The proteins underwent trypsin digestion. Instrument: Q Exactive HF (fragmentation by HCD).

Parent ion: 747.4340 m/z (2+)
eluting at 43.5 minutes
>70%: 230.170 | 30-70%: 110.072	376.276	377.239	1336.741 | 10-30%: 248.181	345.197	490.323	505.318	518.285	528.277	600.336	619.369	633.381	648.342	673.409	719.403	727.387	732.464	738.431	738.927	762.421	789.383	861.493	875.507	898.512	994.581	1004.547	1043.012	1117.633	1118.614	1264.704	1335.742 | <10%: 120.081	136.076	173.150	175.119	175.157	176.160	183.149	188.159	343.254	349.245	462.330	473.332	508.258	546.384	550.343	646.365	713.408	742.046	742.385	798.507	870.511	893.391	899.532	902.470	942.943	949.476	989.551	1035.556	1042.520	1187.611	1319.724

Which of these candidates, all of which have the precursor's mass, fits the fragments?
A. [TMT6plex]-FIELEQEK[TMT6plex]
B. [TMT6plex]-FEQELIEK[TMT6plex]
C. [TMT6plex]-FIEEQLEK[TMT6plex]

Answer: A, [TMT6plex]-FIELEQEK[TMT6plex].

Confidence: 99%
Fragment matches: 230.170 -> whole tag, 376.276 -> y(1), 377.239 -> b(1), 619.369 -> b(3), 490.323 -> b(2), 633.381 -> y(3), 875.507 -> y(5), 1117.633 -> y(7), 1004.547 -> y(6), 762.421 -> y(4), 738.927 -> parent-NH3 2+, 861.493 -> b(5), 738.431 -> parent-H2O 2+, 505.318 -> y(2), 120.081 -> immonium F, 349.245 -> a(1), 989.551 -> b(6), 462.330 -> a(2)